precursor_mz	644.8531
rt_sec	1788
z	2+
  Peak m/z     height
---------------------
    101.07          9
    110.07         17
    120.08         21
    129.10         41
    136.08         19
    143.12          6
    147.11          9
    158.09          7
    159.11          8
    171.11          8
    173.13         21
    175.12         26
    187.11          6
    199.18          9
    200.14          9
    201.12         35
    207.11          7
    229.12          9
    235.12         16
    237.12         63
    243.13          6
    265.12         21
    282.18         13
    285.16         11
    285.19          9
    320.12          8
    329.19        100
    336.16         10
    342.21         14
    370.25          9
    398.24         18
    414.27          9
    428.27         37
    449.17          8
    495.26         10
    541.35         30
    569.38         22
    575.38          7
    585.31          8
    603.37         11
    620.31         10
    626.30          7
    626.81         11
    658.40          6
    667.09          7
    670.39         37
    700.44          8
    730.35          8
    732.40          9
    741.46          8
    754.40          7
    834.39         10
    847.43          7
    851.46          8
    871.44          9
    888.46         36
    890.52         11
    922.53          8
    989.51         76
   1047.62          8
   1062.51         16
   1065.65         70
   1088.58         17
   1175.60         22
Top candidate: LSVTW(diox)ELVPGR
P(correct): 90%
Alternative assignments: none close
PTMs: dioxidation on W5
Molecular formula: C58H93N15O18
Calculated mass: 1287.6823 Da
Precursor error: +7.2 ppm
Share of listed intensity explained: 47%
Bond coverage: 9 of 10
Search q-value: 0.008
From protein: Methylenetetrahydrofolate reductase (DEACI_0514, A0A8S0X389)
Location: 15-25
Taxon: Acididesulfobacillus acetoxydans
Order not fixed by the main ion series: P9-G10
What each peak is: 329.19 -> y3 | 989.51 -> y8 | 670.39 -> y6 | 428.27 -> y4 | 888.46 -> y7 | 201.12 -> b2 | 541.35 -> y5 | 175.12 -> y1 | 1175.60 -> y10 | 173.13 -> a2 | 1088.58 -> y9 | 342.21 -> int ELV | 282.18 -> b3-H2O | 495.26 -> y8++ | 871.44 -> y7-NH3 | 159.11 -> int SV-CO | 320.12 -> int TW(diox) | 730.35 -> b6-H2O | 158.09 -> y1-NH3 | 243.13 -> int EL | 187.11 -> int SV

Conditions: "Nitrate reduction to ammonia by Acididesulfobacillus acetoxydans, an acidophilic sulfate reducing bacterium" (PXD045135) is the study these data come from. Taxonomy: Acididesulfobacillus acetoxydans. The sample: strain: DSM 29876; material: cells; medium: anoxic basal medium with glycerol and yeast extract; time: mid-exponential phase; treatment: nitrate as electron acceptor (20 mM nitrate). Proteins were subjected to digestion with trypsin. Fragmentation: HCD; instrument: Orbitrap Exploris 480.